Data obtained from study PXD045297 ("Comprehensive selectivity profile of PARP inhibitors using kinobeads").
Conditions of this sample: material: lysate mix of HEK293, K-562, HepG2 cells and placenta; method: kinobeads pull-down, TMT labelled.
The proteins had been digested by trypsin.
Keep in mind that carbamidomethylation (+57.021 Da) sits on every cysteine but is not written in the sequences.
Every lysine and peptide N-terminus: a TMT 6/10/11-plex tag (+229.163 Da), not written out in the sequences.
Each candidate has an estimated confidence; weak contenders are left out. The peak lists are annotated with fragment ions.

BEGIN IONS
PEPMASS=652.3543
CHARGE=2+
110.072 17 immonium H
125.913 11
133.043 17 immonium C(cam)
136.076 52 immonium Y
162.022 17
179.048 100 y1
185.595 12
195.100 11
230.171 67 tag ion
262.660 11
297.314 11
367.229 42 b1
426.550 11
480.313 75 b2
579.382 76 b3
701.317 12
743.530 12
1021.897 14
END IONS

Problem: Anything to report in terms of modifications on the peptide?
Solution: No, none.

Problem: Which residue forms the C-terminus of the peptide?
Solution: C = cysteine.

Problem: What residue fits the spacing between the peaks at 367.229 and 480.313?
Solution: Observed difference: 113.084. Matching residue: leucine or isoleucine (L/I). Residue mass: 113.084.

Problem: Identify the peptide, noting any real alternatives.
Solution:
1. HLVLNYGVC, probability 98%